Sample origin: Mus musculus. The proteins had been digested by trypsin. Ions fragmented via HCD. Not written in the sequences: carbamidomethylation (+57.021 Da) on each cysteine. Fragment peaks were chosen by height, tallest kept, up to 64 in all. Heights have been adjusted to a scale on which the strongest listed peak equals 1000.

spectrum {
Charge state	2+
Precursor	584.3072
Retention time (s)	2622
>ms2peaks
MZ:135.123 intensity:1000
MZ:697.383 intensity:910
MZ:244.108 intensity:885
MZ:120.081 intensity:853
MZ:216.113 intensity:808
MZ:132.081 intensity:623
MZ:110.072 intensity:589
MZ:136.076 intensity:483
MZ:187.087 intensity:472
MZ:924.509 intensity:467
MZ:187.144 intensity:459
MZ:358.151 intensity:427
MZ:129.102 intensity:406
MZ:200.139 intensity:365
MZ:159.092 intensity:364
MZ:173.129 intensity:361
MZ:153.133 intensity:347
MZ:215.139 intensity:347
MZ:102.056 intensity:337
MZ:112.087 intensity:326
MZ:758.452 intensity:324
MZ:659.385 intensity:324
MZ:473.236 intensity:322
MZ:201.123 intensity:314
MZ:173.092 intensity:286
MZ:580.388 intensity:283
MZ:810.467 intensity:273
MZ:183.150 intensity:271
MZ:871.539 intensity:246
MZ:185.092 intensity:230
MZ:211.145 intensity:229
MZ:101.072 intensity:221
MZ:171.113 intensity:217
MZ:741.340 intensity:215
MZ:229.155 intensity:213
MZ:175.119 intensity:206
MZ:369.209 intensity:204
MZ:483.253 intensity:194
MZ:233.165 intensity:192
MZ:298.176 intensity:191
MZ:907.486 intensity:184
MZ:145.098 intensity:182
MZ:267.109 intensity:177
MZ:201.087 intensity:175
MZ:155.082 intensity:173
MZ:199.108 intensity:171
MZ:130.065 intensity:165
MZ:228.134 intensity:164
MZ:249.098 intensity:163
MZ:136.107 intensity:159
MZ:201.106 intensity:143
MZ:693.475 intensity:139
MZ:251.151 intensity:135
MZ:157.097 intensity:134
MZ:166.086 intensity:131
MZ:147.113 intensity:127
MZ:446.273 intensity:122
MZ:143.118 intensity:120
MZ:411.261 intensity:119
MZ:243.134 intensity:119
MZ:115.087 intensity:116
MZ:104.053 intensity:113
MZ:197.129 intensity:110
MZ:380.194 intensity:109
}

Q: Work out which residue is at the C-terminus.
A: Lysine, written K.

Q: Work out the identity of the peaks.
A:
153.133 y_1
369.209 y_3
483.253 y_4
697.383 y_6
810.467 y_7
924.509 y_8
244.108 b_2
358.151 b_3
135.123 y_1-18
136.107 y_1-17
907.486 y_8-17
216.113 a_2
102.056 Imm-E
159.092 Imm-W

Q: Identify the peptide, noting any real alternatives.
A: GWNILTNSEK[Label:13C(6)]
Reliability: 99%
Alternative assignments: nothing close

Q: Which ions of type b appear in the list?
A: b2 and b3.

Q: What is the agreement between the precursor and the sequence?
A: The theoretical value, m/z 584.3086, yields a relative error of -2.5 ppm.

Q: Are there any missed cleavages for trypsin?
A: No, none.